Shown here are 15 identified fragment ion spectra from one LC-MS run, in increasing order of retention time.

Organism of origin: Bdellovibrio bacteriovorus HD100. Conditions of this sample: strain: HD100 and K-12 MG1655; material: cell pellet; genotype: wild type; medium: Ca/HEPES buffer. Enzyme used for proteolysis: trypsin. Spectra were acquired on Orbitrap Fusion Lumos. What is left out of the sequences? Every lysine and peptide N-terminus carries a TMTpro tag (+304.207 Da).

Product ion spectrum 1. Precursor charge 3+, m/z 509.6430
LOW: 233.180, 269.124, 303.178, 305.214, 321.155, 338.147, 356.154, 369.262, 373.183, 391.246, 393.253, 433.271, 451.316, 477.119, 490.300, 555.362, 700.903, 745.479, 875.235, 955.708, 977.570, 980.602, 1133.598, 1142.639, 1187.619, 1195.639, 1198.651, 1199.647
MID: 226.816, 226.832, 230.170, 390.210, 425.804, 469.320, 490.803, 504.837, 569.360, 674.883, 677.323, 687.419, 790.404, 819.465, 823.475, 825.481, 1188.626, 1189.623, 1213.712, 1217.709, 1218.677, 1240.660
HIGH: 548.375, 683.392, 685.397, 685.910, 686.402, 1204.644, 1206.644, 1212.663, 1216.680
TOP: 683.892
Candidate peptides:
* KISAESQR	strong, 90%
What each peak is: 303.178 is y2 | 305.214 is cleaved tag | 369.262 is b1(2+) | 373.183 is y3-NH3 | 390.210 is y3 | 425.804 is b2(2+) | 469.320 is b3(2+) | 504.837 is b4(2+) | 569.360 is b5(2+) | 677.323 is y6 | 790.404 is y7

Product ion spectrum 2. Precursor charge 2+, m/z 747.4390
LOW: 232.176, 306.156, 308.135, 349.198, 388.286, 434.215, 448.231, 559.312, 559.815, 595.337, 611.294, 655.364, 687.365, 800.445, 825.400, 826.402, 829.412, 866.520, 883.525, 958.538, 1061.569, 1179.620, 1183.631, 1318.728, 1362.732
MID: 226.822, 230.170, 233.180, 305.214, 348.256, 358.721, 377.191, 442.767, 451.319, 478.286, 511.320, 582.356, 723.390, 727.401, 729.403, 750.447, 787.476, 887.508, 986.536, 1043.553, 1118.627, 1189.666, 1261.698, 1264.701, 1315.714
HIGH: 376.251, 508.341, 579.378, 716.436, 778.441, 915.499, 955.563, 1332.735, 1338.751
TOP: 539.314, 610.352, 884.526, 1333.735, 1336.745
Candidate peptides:
* AYAPAHAGK	very strong, 99%
What each peak is: 305.214 is cleaved tag | 306.156 is int(PAH) | 348.256 is a1 | 358.721 is y4(2+) | 376.251 is b1 | 377.191 is int(APAH) | 434.215 is int(PAHAG) | 442.767 is y6(2+) | 451.319 is y1 | 478.286 is y7(2+) | 508.341 is y2 | 511.320 is a2 | 539.314 is b2 | 559.815 is y8(2+) | 579.378 is y3 | 582.356 is a3 | 610.352 is b3 | 716.436 is y4 | 750.447 is a5 | 778.441 is b5 | 787.476 is y5 | 884.526 is y6 | 887.508 is a6 | 915.499 is b6 | 955.563 is y7 | 958.538 is a7 | 986.536 is b7 | 1043.553 is b8 | 1118.627 is y8

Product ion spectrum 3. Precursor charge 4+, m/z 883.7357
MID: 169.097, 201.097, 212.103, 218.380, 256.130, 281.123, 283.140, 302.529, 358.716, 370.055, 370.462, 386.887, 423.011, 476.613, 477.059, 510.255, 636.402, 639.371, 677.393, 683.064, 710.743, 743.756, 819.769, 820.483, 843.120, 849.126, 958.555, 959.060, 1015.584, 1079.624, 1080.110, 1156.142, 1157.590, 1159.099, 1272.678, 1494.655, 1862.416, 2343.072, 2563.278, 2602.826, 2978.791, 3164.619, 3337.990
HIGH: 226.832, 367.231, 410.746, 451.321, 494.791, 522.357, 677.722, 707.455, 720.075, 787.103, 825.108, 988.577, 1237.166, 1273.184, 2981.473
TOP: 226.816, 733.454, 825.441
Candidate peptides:
* KKQDVMTGDNQAEDAPASPNAK	very strong, 99%
What each peak is: 169.097 is int(AP) | 212.103 is int(PN) | 256.130 is int(PAS) | 283.140 is int(PNA) | 358.716 is y4-NH3(2+) | 367.231 is y4(2+) | 410.746 is y5(2+) | 451.321 is y1 | 494.791 is y7(2+) | 522.357 is y2 | 636.402 is y3 | 639.371 is b9(3+) | 677.393 is b10(3+) | 677.722 is b10(3+) iso1 | 720.075 is b11(3+) | 733.454 is y4 | 743.756 is b12(3+) | 820.483 is y5 | 825.108 is b14(3+) | 825.441 is b14(3+) iso1 | 958.555 is b9(2+) | 988.577 is y7 | 1015.584 is b10(2+) | 1079.624 is b11(2+) | 1237.166 is b14(2+) | 1272.678 is b15(2+) | 1273.184 is b15(2+) iso1

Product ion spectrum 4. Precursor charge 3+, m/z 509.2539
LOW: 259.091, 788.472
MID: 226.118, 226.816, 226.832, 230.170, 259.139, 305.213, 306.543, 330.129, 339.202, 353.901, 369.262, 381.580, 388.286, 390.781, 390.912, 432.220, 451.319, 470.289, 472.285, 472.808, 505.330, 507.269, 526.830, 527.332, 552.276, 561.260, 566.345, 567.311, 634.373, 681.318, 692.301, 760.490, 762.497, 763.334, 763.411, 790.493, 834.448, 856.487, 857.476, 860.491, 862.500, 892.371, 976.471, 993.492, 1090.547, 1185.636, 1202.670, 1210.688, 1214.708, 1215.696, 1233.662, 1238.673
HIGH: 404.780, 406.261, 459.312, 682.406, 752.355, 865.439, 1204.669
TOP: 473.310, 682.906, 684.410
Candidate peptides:
* TVEEAMEQER	strong, 90%
What each peak is: 305.213 is cleaved tag | 406.261 is b1 | 432.220 is y3 | 505.330 is b2 | 561.260 is y4 | 634.373 is b3 | 692.301 is y5 | 763.334 is y6 | 763.411 is b4 | 834.448 is b5 | 892.371 is y7
Probably mixed in: KAHPQLAEEFTR (4+), giving 552.276 is y4 | 681.318 is y5 | 752.355 is y6 | 865.439 is y7 | 993.492 is y8 | 1090.547 is y9

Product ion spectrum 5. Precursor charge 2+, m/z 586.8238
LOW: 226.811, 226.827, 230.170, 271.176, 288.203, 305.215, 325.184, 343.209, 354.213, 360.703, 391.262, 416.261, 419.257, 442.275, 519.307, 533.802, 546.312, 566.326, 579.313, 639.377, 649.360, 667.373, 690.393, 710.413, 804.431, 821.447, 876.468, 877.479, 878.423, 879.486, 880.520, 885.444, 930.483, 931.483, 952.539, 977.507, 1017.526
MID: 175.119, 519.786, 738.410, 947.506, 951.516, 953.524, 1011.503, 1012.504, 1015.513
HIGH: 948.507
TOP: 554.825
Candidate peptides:
* NFTAM(ox)LR	strong, 90%
What each peak is: 175.119 is y1 | 271.176 is y2-NH3 | 288.203 is y2 | 305.215 is cleaved tag | 391.262 is a1 | 419.257 is b1 | 442.275 is y4-CH4SO | 554.825 is p-CH4SO(2+) | 566.326 is b2 | 639.377 is a3 | 649.360 is b3-H2O | 667.373 is b3 | 690.393 is y6-CH4SO | 710.413 is a4 | 738.410 is b4 | 821.447 is b5-CH4SO | 885.444 is b5

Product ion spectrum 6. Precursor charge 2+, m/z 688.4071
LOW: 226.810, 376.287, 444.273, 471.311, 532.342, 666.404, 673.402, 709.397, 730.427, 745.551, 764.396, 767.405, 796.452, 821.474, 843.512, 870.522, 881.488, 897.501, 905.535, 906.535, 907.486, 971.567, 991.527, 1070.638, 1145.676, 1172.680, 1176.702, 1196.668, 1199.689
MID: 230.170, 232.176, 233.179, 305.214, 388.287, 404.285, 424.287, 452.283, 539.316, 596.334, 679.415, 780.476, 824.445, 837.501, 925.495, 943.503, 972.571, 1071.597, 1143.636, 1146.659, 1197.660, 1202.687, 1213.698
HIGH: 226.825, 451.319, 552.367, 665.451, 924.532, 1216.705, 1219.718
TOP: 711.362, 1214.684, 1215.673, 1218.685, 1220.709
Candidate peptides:
* FSGDITK	very strong, 99%
What each peak is: 305.214 is cleaved tag | 424.287 is a1 | 451.319 is y1 | 452.283 is b1 | 539.316 is b2 | 552.367 is y2 | 596.334 is b3 | 665.451 is y3 | 711.362 is b4 | 780.476 is y4 | 796.452 is a5 | 824.445 is b5 | 837.501 is y5 | 897.501 is a6 | 907.486 is b6-H2O | 924.532 is y6 | 925.495 is b6

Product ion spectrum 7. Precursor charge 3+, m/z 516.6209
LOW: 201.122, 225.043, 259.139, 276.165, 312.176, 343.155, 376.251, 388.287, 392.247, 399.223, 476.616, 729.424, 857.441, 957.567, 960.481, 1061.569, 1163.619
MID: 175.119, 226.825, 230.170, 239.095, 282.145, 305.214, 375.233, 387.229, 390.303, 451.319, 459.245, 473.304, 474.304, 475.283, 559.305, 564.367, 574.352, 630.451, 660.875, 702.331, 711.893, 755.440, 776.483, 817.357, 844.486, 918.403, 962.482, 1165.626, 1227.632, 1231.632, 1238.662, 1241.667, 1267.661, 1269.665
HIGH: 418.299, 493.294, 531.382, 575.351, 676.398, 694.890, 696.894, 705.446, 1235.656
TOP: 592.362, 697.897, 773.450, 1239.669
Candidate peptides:
* ILVTDQDFHR	strong, 90%
What each peak is: 175.119 is y1 | 305.214 is cleaved tag | 312.176 is y2 | 343.155 is y5-NH3(2+) | 390.303 is a1 | 418.299 is b1 | 459.245 is y3 | 531.382 is b2 | 630.451 is b3 | 702.331 is y5 | 817.357 is y6 | 918.403 is y7
Probably mixed in: STVLAPTTVVTR (3+), giving 276.165 is y2 | 375.233 is y3 | 474.304 is y4 | 493.294 is b2 | 575.351 is y5 | 592.362 is b3 | 676.398 is y6 | 705.446 is b4 | 773.450 is y7 | 776.483 is b5 | 844.486 is y8 | 957.567 is y9

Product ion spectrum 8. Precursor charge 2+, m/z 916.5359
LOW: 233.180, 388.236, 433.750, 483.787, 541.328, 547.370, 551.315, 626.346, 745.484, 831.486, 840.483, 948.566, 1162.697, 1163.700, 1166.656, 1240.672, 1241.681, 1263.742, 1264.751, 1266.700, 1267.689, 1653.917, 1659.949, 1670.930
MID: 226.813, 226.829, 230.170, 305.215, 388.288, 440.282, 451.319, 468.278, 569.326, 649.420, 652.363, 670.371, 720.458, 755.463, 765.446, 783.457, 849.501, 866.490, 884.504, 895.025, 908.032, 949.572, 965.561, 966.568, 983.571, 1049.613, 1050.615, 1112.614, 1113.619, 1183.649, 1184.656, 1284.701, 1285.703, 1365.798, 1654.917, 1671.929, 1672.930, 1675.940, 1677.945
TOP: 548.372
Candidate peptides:
* YTTITVEATPK	very strong, 99%
What each peak is: 305.215 is cleaved tag | 440.282 is a1 | 451.319 is y1 | 468.278 is b1 | 541.328 is a2 | 548.372 is y2 | 551.315 is b2-H2O | 569.326 is b2 | 649.420 is y3 | 652.363 is b3-H2O | 670.371 is b3 | 720.458 is y4 | 755.463 is a4 | 765.446 is b4-H2O | 783.457 is b4 | 831.486 is y5-H2O | 849.501 is y5 | 866.490 is b5-H2O | 884.504 is b5 | 908.032 is p-NH3(2+) | 948.566 is y6 | 949.572 is y6 iso1 | 965.561 is b6-H2O | 966.568 is b6-H2O iso1 | 983.571 is b6 | 1049.613 is y7 | 1112.614 is b7 | 1113.619 is b7 iso1 | 1162.697 is y8 | 1163.700 is y8 iso1 | 1183.649 is b8 | 1263.742 is y9 | 1264.751 is y9 iso1 | 1266.700 is b9-H2O | 1284.701 is b9

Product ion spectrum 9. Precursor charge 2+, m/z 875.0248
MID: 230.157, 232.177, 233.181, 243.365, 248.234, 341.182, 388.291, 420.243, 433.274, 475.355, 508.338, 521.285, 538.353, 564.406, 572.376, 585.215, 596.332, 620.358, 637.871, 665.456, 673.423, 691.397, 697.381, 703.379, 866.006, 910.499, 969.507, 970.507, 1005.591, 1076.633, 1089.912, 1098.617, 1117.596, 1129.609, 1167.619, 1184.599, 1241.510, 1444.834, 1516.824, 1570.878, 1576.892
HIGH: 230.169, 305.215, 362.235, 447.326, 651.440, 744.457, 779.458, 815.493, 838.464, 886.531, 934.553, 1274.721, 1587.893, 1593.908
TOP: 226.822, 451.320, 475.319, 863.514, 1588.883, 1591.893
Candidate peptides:
* GLPTAAAPDLSK	very strong, 99%
What each peak is: 305.215 is cleaved tag | 341.182 is int(PTAA) | 362.235 is b1 | 447.326 is a2 | 451.320 is y1 | 475.319 is b2 | 538.353 is y2 | 572.376 is b3 | 637.871 is y10(2+) | 651.440 is y3 | 673.423 is b4 | 744.457 is b5 | 815.493 is b6 | 863.514 is y5 | 866.006 is p-H2O(2+) | 886.531 is b7 | 934.553 is y6 | 1005.591 is y7 | 1076.633 is y8 | 1098.617 is b9 | 1274.721 is y10
Probably mixed in: DTVAFMPSSGK (2+), giving 508.338 is y2 | 521.285 is b2 | 620.358 is b3 | 691.397 is b4 | 779.458 is y5 | 838.464 is b5 | 910.499 is y6 | 969.507 is b6

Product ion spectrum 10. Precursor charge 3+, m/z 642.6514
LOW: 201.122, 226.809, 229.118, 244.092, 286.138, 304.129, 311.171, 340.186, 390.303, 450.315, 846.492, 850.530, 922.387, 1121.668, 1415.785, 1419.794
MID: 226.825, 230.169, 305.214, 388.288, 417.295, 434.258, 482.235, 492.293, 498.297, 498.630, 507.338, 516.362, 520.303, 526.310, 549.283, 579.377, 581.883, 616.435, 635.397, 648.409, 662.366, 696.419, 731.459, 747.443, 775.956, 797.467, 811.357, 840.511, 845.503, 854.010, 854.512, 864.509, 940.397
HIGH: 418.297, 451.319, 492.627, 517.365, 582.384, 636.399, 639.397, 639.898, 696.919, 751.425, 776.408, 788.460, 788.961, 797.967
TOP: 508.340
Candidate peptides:
* EDLNPIEEAEGYSR	strong, 90%
What each peak is: 305.214 is cleaved tag | 434.258 is b1 | 482.235 is y4 | 549.283 is b2 | 662.366 is b3 | 776.408 is b4 | 811.357 is y7 | 922.387 is y8-H2O | 940.397 is y8
Probably mixed in: IVVDKDNTTIIDGAGK (4+), giving 451.319 is y1 | 508.340 is y2 | 517.365 is b2 | 579.377 is y3 | 616.435 is b3 | 636.399 is y4 | 731.459 is b4 | 751.425 is y5 | 864.509 is y6

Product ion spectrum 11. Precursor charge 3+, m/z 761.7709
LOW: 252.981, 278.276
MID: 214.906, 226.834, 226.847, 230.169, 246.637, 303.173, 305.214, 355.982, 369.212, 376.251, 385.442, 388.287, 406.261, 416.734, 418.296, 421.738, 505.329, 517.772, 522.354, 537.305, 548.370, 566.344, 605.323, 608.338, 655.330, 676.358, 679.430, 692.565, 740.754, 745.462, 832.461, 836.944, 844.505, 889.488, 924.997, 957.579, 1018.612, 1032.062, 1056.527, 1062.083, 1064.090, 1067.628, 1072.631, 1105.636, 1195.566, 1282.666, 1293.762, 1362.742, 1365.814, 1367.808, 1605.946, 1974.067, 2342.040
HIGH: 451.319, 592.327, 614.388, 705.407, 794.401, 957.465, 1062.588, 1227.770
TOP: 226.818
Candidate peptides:
* TMAADYVPPKIELAR	strong, 90%
What each peak is: 305.214 is cleaved tag | 406.261 is b1 | 537.305 is b2 | 608.338 is b3 | 614.388 is y8(2+) | 745.462 is y10(2+) | 794.401 is b5 | 957.465 is b6 | 1056.527 is b7 | 1227.770 is y8
Probably mixed in: ISPIELDK (2+), giving 451.319 is y1 | 505.329 is b2 | 566.344 is y2 | 679.430 is y3 | 844.505 is b5 | 1018.612 is y6 | 1105.636 is y7

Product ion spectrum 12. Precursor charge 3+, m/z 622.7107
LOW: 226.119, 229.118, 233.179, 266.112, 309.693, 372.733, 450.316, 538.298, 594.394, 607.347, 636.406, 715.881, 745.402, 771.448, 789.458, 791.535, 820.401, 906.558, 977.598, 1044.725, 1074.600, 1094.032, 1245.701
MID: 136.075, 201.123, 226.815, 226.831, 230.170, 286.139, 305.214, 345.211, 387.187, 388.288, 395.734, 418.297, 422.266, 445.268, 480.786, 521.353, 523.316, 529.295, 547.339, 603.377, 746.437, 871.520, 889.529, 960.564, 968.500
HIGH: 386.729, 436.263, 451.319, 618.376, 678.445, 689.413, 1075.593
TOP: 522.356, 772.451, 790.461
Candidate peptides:
* LEAATVADLGVAK	very strong, 99%
What each peak is: 201.123 is int(TV) | 229.118 is int(DL) | 286.139 is int(VAD) | 305.214 is cleaved tag | 387.187 is int(TVAD) | 418.297 is b1 | 445.268 is y6-NH3(2+) | 451.319 is y1 | 480.786 is y7-NH3(2+) | 522.356 is y2 | 547.339 is b2 | 618.376 is b3 | 678.445 is y4 | 689.413 is b4 | 772.451 is b5-H2O | 790.461 is b5 | 791.535 is y5 | 871.520 is b6-H2O | 889.529 is b6 | 906.558 is y6 | 960.564 is b7 | 977.598 is y7 | 1075.593 is b8 | 1245.701 is b10

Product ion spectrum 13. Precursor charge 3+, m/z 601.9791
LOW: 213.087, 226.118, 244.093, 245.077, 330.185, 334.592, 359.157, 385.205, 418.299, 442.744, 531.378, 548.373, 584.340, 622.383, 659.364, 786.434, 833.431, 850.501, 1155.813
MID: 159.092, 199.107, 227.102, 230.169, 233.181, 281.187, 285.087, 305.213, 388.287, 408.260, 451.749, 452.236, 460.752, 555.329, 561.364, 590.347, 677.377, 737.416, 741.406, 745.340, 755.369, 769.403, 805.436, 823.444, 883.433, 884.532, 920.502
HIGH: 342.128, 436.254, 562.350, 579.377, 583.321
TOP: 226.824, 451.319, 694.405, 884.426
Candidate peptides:
* MFWDPEDQK	very strong, 99%
What each peak is: 159.092 is W immonium | 199.107 is int(PE-CO) | 213.087 is int(DP) | 227.102 is int(PE) | 244.093 is int(DQ) | 245.077 is int(ED) | 305.213 is cleaved tag | 342.128 is int(DPE) | 408.260 is a1 | 436.254 is b1 | 451.319 is y1 | 451.749 is y5-H2O(2+) | 452.236 is y5-NH3(2+) | 460.752 is y5(2+) | 555.329 is a2 | 561.364 is y2-H2O | 562.350 is y2-NH3 | 579.377 is y2 | 583.321 is b2 | 677.377 is y3-NH3 | 694.405 is y3 | 741.406 is a3 | 769.403 is b3 | 805.436 is y4-H2O | 823.444 is y4 | 884.426 is b4 | 920.502 is y5

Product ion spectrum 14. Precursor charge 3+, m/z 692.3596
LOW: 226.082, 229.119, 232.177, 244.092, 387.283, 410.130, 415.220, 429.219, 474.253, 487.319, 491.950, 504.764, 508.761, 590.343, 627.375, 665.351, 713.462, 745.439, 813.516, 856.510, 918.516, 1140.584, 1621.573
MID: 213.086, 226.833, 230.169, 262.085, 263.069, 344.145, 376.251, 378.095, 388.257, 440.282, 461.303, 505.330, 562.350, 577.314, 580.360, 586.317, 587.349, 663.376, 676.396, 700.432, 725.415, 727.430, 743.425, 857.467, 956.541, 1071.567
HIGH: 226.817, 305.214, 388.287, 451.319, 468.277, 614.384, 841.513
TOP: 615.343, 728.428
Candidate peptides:
* YFLLDDM(ox)NEKY	very strong, 99%
What each peak is: 226.082 is int(NE-H2O) | 229.119 is int(LD) | 244.092 is int(NE) | 262.085 is int(M(ox)N) | 263.069 is int(DM(ox)) | 305.214 is cleaved tag | 344.145 is int(LDD) | 378.095 is int(DDM(ox)) | 440.282 is a1 | 468.277 is b1 | 562.350 is int(EK) | 587.349 is a2 | 614.384 is y2 | 615.343 is b2 | 676.396 is int(NEK) | 700.432 is a3 | 725.415 is y3-H2O | 728.428 is b3 | 743.425 is y3 | 813.516 is a4 | 841.513 is b4 | 857.467 is y4 | 956.541 is b5 | 1071.567 is b6

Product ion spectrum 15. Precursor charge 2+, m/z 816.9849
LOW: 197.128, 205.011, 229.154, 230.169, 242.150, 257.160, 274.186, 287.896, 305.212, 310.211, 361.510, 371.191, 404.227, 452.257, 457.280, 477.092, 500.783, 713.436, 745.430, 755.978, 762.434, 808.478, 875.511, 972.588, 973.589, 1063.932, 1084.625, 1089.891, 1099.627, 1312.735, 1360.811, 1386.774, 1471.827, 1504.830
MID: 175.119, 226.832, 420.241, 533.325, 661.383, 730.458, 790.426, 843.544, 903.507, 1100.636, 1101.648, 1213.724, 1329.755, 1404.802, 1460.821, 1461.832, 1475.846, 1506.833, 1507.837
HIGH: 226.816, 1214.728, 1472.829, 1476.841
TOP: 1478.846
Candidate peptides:
* DLQEIPVIFVR	very strong, 99%
What each peak is: 175.119 is y1 | 257.160 is y2-NH3 | 274.186 is y2 | 305.212 is cleaved tag | 310.211 is int(IPV) | 371.191 is int(LQE) | 404.227 is y3-NH3 | 420.241 is b1 | 457.280 is int(PVIF) | 533.325 is b2 | 661.383 is b3 | 713.436 is y6-NH3 | 730.458 is y6 | 762.434 is a4 | 790.426 is b4 | 808.478 is p-NH3(2+) | 843.544 is y7 | 875.511 is a5 | 903.507 is b5 | 972.588 is y8 | 1099.627 is b7 | 1100.636 is y9 | 1213.724 is y10